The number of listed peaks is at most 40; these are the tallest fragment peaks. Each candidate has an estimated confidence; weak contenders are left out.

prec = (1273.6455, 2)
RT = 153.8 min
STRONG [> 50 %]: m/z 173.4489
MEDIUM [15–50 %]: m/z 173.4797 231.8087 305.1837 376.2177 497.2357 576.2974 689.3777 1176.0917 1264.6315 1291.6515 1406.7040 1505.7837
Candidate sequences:
#1 LNGQTLAEDVVDTTTGEILAEAGTK (confidence 0.90)
Molecular formula: C107H180N28O43; Monoisotopic mass: 2545.2759 Da; Precursor error: +0.2 ppm; Intensity explained: 63%; Bond coverage: 7 of 24; Measured neutral mass: 2545.276 Da; Residues the ladder does not order: L1-V10, T13-I18, A20-E21, G23-K25
Peak assignments: 305.1837 -> y3, 376.2177 -> y4, 497.2357 -> b5-NH3, 576.2974 -> y6, 689.3777 -> y7, 1264.6315 -> parent-H2O++, 1291.6515 -> y13, 1406.7040 -> y14, 1505.7837 -> y15

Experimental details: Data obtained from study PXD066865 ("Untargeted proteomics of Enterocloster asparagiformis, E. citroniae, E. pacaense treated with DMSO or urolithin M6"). Sample conditions: material: cell lysate; treatment: vehicle (DMSO); time: 4 h. Peptides were produced with trypsin as the protease. Acquisition was done on Orbitrap Fusion.